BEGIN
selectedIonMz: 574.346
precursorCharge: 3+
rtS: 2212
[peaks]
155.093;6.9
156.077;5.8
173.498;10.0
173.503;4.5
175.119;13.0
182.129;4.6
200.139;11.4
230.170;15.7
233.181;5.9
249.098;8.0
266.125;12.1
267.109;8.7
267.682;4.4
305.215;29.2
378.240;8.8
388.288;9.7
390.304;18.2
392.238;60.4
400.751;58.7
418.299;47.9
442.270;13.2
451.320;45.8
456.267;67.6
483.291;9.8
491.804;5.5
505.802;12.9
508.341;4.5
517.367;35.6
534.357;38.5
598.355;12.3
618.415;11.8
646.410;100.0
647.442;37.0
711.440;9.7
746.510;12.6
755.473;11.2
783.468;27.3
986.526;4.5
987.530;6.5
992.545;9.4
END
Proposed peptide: (tmtpro)-IVEHQVLM(ox)K(tmtpro) (99%)
Formula: C65[13C]14H135N15[15N]4O20S
Calculated mass: 1720.0203 Da
Bonds covered: 8 of 8
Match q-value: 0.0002
Protein match: Calcium/calmodulin-dependent protein kinase type IV (Camk4, P13234)
Neutral mass: 1720.016 Da
Order taken from the database: none
Marked peaks: 451.320 [y1]; 598.355 [y2]; 711.440 [y3]; 418.299 [b1]; 517.367 [b2]; 646.410 [b3]; 783.468 [b4]; 392.238 [b4 2+]; 456.267 [b5 2+]; 505.802 [b6 2+]; 534.357 [y2-CH4SO]; 647.442 [y3-CH4SO]; 746.510 [y4-CH4SO]; 390.304 [a1]; 618.415 [a3]; 755.473 [a4]; 249.098 [internal-EH-H2O]; 266.125 [internal-HQ]; 267.109 [internal-EH]; 305.215 [cleaved tag]

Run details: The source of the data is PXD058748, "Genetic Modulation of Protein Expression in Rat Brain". Organism(s): Rattus norvegicus. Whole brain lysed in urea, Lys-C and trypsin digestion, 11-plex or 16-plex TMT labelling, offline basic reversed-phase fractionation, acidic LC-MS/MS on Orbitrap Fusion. Sample details: material: whole brain. Protease: trypsin. Data were collected with HCD fragmentation on Orbitrap Fusion.